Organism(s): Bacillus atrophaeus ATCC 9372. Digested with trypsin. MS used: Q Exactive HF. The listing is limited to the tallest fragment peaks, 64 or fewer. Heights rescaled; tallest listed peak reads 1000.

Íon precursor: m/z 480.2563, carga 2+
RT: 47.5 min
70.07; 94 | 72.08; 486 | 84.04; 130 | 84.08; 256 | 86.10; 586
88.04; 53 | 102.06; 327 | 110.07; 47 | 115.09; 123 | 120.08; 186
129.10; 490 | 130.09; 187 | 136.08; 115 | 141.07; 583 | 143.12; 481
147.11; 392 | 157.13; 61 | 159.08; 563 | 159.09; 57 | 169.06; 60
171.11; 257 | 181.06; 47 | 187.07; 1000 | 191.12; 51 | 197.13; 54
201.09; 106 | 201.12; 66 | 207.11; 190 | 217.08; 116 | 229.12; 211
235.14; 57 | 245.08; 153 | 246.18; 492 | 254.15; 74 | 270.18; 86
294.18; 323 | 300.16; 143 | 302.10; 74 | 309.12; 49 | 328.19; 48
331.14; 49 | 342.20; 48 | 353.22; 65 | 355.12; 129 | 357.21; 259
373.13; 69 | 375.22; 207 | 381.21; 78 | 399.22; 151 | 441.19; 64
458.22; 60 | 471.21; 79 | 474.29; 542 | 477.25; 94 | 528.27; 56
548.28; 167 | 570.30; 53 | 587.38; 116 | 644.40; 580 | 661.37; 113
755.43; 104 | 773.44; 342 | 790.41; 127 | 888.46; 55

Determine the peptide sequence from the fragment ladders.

In neutral form, the 2+ precursor at m/z 480.2563 has a mass of 958.498 Da.

The y series is read from the C-terminus and starts from water plus a proton (19.018):
y1 147.11: +128.09 = K
y2 246.18: +99.07 = V
y3 375.22: +129.04 = E
y4 474.29: +99.07 = V
y5 587.38: +113.09 = L/I
y6 644.40: +57.02 = G
y7 773.44: +129.04 = E
y8 888.46: +115.02 = D
Intact peptide (MH+) less the final y ion: 71.05 = A

For the b series, read from the N-terminus and start from a proton (1.007):
b? 187.07: +186.06 = a gap (could be W, or A + D, or E + G, in either order)
b? 373.13: +186.06 = a gap (could be W, or A + D, or E + G, in either order)

ADEGIVEVK is the matched peptide, and its calculated mass is 958.497 Da. The steps do not tell L from I, so the letters chosen there are not shown by the ladders.

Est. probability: 0.99
Annotation: [(72.08, "Imm-V"), (84.04, "Imm-E-18"), (84.08, "Imm-K-17"), (86.10, "Imm-L/I"), (88.04, "Imm-D"), (102.06, "Imm-E"), (129.10, "y1-18"), (130.09, "y1-17"), (143.12, "internal GI-28"), (147.11, "y1"), (159.08, "a2"), (169.06, "b2-18"), (171.11, "internal GI"), (187.07, "b2"), (201.12, "internal VE-28"), (217.08, "internal DE-28"), (229.12, "internal VE"), (245.08, "internal DE"), (246.18, "y2"), (270.18, "internal GIV"), (300.16, "internal EGI"), (302.10, "internal DEG"), (342.20, "internal IVE"), (355.12, "b4-18"), (357.21, "y3-18"), (373.13, "b4"), (375.22, "y3"), (399.22, "internal EGIV"), (474.29, "y4"), (587.38, "y5"), (644.40, "y6"), (755.43, "y7-18"), (773.44, "y7"), (888.46, "y8")]